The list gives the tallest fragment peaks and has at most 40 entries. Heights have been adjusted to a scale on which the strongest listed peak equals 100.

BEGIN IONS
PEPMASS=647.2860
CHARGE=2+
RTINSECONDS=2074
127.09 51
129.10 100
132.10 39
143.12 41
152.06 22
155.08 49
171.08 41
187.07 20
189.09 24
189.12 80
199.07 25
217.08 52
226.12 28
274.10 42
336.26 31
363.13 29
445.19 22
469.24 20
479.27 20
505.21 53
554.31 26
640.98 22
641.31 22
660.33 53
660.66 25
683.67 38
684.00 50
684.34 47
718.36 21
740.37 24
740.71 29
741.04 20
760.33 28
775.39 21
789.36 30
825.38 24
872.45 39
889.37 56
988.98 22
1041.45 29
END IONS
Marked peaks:
y1 +L	132.10
y2 +G	189.12
y8	789.36
b4	505.21
b7 +PSA	760.33
b8 +E	889.37
b8^2	445.19
b8-64	825.38
b10-64	1041.45
int SEG	274.10
Assignment: M[Oxidation]KNDPSAESEGL
Assignment confidence: 90%
Elemental formula: C51H84N14O23S
Precursor error: +1.5 ppm
Intensity explained: 28%
Bonds covered: 5 of 11
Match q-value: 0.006
Source protein: Corrinoid adenosyltransferase MMAB (MMAB, Q96EY8)
Protein positions: 239-250
Organism: Homo sapiens
Neutral mass: 1292.557 Da
Order not shown by the fragments: M1-D4, P5-A7, S9-E10

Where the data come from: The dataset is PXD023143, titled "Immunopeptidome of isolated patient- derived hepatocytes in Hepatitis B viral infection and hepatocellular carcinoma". Organism: Homo sapiens. Conditions of this sample: extract: HLA-I bound peptides (immunoprecipitation). Protease: none. Peptides were fragmented with HCD and the spectra were recorded on Orbitrap Fusion Lumos.